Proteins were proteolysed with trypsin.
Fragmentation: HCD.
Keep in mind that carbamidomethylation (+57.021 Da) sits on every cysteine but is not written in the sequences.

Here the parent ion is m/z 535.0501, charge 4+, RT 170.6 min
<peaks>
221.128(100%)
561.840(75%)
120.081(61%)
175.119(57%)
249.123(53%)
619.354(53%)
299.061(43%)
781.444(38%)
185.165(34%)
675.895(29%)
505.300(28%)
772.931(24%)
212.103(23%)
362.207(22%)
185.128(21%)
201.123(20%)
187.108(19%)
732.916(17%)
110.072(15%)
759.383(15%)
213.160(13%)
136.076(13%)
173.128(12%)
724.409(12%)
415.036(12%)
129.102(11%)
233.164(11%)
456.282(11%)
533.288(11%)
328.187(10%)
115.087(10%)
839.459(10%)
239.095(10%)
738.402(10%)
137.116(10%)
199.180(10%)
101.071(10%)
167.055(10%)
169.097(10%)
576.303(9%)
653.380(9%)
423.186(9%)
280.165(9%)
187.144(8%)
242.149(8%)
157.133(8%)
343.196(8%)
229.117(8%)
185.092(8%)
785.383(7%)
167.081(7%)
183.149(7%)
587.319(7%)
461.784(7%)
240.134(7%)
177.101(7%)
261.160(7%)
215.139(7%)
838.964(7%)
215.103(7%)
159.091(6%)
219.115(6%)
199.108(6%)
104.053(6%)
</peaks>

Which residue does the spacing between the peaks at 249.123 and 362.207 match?
The residue mass of leucine or isoleucine (L/I) is 113.084, which matches the gap of 113.084.

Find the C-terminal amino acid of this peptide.
Arginine, symbol R.

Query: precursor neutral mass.
Neutral mass = 4 × (m/z − 1.00728) = 2136.171 Da.

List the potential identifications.
1. TFLVDPNLDLSIRELVHR [firm, 99%]

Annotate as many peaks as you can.
110.07 immonium H, 120.08 immonium F, 173.13 int(LS-CO), 175.12 y1, 185.17 int(LV-CO), 187.11 int(VD-CO), 201.12 int(LS), 212.10 int(PN), 213.16 int(LV), 215.10 int(VD), 221.13 a2, 229.12 int(LD), 233.16 int(FL-CO), 249.12 b2, 261.16 int(FL), 328.19 int(LVD), 362.21 b3, 461.78 y7^2, 505.30 y8^2, 561.84 y9^2, 576.30 b5, 619.35 y10^2, 675.90 y11^2, 724.41 y12-NH3^2, 732.92 y12^2, 772.93 y13-NH3^2, 781.44 y13^2, 838.96 y14^2, 839.46 y14^2 13C

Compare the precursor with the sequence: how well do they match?
The calculated m/z equals 535.0496; accordingly, the error equals +1.0 ppm.

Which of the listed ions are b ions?
b2, b3 and b5.